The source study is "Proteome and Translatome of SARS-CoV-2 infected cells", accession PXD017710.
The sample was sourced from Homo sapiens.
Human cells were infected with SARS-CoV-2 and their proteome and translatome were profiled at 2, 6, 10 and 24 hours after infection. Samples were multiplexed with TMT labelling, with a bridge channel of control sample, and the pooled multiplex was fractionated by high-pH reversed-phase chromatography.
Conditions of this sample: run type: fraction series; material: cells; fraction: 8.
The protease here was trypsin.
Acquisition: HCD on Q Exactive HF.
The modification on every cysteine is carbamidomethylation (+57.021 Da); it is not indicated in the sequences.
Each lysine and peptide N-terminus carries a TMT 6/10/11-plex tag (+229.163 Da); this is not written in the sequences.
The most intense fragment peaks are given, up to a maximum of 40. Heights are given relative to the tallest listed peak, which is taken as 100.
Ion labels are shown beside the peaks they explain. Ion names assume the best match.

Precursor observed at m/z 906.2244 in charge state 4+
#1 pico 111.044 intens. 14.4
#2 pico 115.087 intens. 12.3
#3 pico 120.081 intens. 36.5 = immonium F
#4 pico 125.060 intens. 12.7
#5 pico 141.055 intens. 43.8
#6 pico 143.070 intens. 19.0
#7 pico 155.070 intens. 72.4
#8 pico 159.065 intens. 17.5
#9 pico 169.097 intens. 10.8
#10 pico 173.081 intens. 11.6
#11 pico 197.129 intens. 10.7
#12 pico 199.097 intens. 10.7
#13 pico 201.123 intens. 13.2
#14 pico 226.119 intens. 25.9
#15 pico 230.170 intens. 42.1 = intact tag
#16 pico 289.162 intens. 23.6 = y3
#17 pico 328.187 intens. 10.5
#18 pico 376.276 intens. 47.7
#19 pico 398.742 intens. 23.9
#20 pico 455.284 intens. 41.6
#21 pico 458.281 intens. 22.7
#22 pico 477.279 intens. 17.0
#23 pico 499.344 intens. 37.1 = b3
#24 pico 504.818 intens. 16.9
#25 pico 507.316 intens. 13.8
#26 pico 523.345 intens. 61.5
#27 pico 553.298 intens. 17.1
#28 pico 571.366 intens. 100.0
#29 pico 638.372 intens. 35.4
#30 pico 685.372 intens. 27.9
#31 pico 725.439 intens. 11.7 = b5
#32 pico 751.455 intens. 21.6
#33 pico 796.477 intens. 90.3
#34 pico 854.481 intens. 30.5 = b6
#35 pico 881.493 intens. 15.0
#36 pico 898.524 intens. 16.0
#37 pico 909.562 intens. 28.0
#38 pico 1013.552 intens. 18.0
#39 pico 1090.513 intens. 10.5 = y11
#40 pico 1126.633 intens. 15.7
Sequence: IGVPEEVSSVVCFLLSPAASFITGQSVDVDGGR
Estimated confidence: tentative
Observed mass: 3620.868 Da